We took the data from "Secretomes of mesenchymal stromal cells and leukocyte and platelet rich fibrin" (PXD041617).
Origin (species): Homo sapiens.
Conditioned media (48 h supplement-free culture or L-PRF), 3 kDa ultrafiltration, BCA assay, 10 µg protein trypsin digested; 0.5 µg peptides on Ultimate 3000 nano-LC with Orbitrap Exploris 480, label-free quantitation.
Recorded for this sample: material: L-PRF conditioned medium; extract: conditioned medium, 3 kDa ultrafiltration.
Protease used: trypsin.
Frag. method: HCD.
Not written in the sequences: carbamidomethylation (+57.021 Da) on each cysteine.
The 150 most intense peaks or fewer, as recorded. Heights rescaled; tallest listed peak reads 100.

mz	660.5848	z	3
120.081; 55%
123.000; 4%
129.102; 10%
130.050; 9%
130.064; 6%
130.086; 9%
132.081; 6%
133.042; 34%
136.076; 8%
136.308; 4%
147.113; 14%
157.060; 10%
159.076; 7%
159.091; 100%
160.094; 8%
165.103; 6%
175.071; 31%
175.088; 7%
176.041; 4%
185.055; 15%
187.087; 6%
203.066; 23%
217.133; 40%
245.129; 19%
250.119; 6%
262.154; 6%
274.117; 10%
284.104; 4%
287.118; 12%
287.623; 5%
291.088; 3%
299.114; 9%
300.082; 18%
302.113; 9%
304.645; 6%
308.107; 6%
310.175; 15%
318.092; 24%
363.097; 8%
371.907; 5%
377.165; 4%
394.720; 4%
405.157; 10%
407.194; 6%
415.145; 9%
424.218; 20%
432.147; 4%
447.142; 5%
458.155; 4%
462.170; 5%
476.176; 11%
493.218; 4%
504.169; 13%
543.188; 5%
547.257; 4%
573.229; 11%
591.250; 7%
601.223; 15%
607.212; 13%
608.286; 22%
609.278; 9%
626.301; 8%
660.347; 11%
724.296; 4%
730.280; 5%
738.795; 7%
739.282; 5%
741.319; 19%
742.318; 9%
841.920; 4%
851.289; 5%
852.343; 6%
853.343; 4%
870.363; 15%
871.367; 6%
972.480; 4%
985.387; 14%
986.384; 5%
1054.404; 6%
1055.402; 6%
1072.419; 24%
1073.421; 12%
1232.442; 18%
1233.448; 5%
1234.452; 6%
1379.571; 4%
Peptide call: DSDWPFCSDEDW[Oxidation]NYK
Confidence: 90%
Error: +0.5 ppm; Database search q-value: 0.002; Order not fixed by the main ion series: D1-S2
Annotated peaks: Imm-F (120.081), y1-H2O (129.102), y1-NH3 (130.086), Imm-C(cam) (133.042), Imm-Y (136.076), y1 (147.113), Imm-W (159.091), Imm-W iso1 (160.094), a2 (175.071), b2-H2O (185.055), b2 (203.066), internal PF-CO (217.133), internal PF (245.129), internal DW-CO (274.117), b3-H2O (300.082), internal DW (302.113), internal FC (308.107), y2 (310.175), b3 (318.092), internal CSD (363.097), internal PFC (405.157), y3-NH3 (407.194), y3 (424.218), internal DW[Oxidation]N (432.147), a4 (476.176), b4 (504.169), a5 (573.229), b5 (601.223), internal PFCSD (607.212), y4 (626.301), y5-NH3 (724.296), b6-H2O (730.280), y11^2 (738.795), y5 (741.319), y5 iso1 (742.318), y6-H2O (852.343), y6-H2O iso1 (853.343), y6 (870.363), y6 iso1 (871.367), y7 (985.387), y7 iso1 (986.384), y8-H2O (1054.404), y8-H2O iso1 (1055.402), y8 (1072.419), y8 iso1 (1073.421), y9 (1232.442), y9 iso1 (1233.448), y9 iso2 (1234.452)